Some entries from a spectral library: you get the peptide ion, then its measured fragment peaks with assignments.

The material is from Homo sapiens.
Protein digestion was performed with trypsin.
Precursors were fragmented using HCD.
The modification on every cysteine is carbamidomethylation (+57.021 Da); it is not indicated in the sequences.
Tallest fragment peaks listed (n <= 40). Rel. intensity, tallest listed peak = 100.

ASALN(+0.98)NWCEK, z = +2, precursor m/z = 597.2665
[86.097:100] [immonium L/I]
[851.334:78] [y_6]
[212.103:77] [b_3-18]
[120.081:69]
[129.102:56] [y_1-18]
[131.081:40] [a_2]
[436.186:38] [y_3]
[110.071:37]
[84.081:37] [immonium K-17]
[736.304:33] [y_5]
[159.077:32] [b_2]
[230.112:31] [b_3]
[157.133:29]
[136.076:29]
[147.113:29] [y_1]
[1035.445:27] [y_8]
[964.410:26] [y_7]
[175.119:23]
[487.308:22]
[92.487:22]
[141.065:19] [b_2-18]
[622.265:18] [y_4]
[101.071:16]
[130.086:11] [y_1-17]
[167.081:10]
[279.134:10]
[251.150:10]
[84.045:10] [immonium E-18]
[258.146:9] [y_2-18]
[173.128:9]
[486.302:9]
[233.166:8]
[943.500:8]
[805.362:8]
[607.720:8]
[113.071:8]
[527.701:8]
[159.091:7] [immonium W]
[201.122:7]
[298.097:7]
Probability correct: 95%

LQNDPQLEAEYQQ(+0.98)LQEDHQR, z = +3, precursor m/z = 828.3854
[1006.971:100] [y_16^2+]
[242.151:55] [b_2]
[812.362:46] [y_6]
[226.119:42] [internal PQ]
[136.076:38] [immonium Y]
[925.449:35] [y_7]
[1054.487:32] [y_8]
[1006.473:32]
[684.306:31] [y_5]
[440.237:30] [y_3]
[131.118:29]
[1345.617:27] [y_10]
[175.119:26] [y_1]
[215.140:26] [internal LE-28]
[243.134:26] [internal LE]
[993.536:25]
[773.352:25] [y_12^2+]
[1074.484:23]
[1545.692:23] [y_12]
[225.124:23] [b_2-17]
[555.265:22] [y_4]
[1182.545:22] [y_9]
[303.891:21]
[101.072:14] [immonium Q]
[1674.738:13] [y_13]
[110.072:13] [immonium H]
[894.413:13] [y_14^2+]
[772.857:11]
[129.102:11]
[1121.511:11] [y_18^2+]
[468.246:11] [internal PQLE]
[989.450:11]
[339.202:10] [internal PQL]
[997.962:10] [y_16-18^2+]
[130.065:10]
[671.333:9]
[213.087:9] [internal DP]
[1474.655:9] [y_11]
[694.352:9]
[187.143:8]
Probability correct: 95%

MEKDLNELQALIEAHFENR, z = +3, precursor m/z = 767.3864
[902.412:100] [y_7]
[1015.496:79] [y_8]
[773.369:70] [y_6]
[1199.617:61] [y_10]
[702.331:57] [y_5]
[129.102:55]
[565.271:49] [y_4]
[1128.580:48] [y_9]
[1327.675:34] [y_11]
[289.162:32] [y_2]
[233.095:28] [a_2]
[351.670:27] [y_5^2+]
[504.212:25] [b_4]
[357.177:22] [internal LNE]
[240.134:21]
[244.093:21] [internal NE]
[860.381:19] [b_7]
[418.204:19] [y_3]
[261.090:18] [b_2]
[472.204:15] [internal DLNE]
[1172.562:14] [b_10]
[313.187:13] [internal LQA]
[188.074:13]
[973.464:12] [b_8]
[1440.756:12] [y_12]
[551.265:12] [b_9^2+]
[175.119:11] [y_1]
[617.297:11] [b_5]
[508.251:11] [y_8^2+]
[600.300:10]
[1310.651:10] [y_11-17]
[110.071:10] [immonium H]
[387.188:10] [y_6^2+]
[442.704:9] [y_7-18^2+]
[912.477:9]
[586.784:9] [b_10^2+]
[430.694:9] [b_7^2+]
[242.150:9] [internal LQ]
[209.104:8] [internal AH]
[1020.528:8] [y_17^2+]
Probability correct: 99%